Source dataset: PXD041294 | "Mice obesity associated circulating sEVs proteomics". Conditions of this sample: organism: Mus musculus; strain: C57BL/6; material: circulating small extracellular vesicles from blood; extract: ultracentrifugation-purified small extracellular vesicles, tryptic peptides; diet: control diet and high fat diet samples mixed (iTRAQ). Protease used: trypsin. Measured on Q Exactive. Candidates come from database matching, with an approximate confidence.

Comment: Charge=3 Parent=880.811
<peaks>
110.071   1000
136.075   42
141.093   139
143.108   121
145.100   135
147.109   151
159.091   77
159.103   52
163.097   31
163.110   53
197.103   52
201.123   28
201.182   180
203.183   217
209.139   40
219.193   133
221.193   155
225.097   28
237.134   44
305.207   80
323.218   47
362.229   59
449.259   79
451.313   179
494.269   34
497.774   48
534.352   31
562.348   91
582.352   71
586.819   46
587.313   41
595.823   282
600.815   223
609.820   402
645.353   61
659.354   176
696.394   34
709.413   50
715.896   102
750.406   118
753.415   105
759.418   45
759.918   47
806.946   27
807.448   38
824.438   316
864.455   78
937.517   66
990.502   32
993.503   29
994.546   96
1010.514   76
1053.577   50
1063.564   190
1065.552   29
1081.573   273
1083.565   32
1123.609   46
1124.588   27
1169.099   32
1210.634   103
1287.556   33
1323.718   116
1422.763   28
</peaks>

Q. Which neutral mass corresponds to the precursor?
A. Neutral mass: 2639.411 Da; formula: (m/z − 1.00728) × 3.

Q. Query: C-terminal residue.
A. K = lysine.

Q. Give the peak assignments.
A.
- y1, 451.313
- y2, 582.352
- y3, 696.394
- y4, 753.415
- y6, 1010.514
- y7, 1123.609
- y8, 1210.634
- y9, 1323.718
- y10, 1422.763
- b1, 362.229
- b2, 449.259
- b3, 562.348
- b4, 709.413
- b5, 824.438
- b6, 937.517
- b7, 994.546
- b8, 1081.573
- b9++, 609.820
- b10++, 659.354
- b11++, 715.896
- b12++, 759.418
- y5-NH3, 864.455
- y6-NH3, 993.503
- b8-H2O, 1063.564
- b9-H2O++, 600.815
- b12-H2O++, 750.406
- b13-H2O++, 806.946
- b13-NH3++, 807.448
- a3, 534.352
- a8, 1053.577
- int. SH-CO, 197.103
- int. SI, 201.123
- int. HV-CO, 209.139
- int. SH, 225.097
- int. HV, 237.134
- H immonium, 110.071
- whole tag, 305.207
- b12++ M+1, 759.918

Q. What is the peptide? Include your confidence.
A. [iTRAQ8plex]-GSIFN[Deamidated]LGSHVLSLEQGNMK[iTRAQ8plex]
Confidence: confident, 99%

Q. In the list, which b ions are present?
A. b1, b2, b3, b4, b5, b6, b7, b8, b9, b10, b11 and b12.

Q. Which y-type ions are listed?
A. y1, y2, y3, y4, y6, y7, y8, y9 and y10.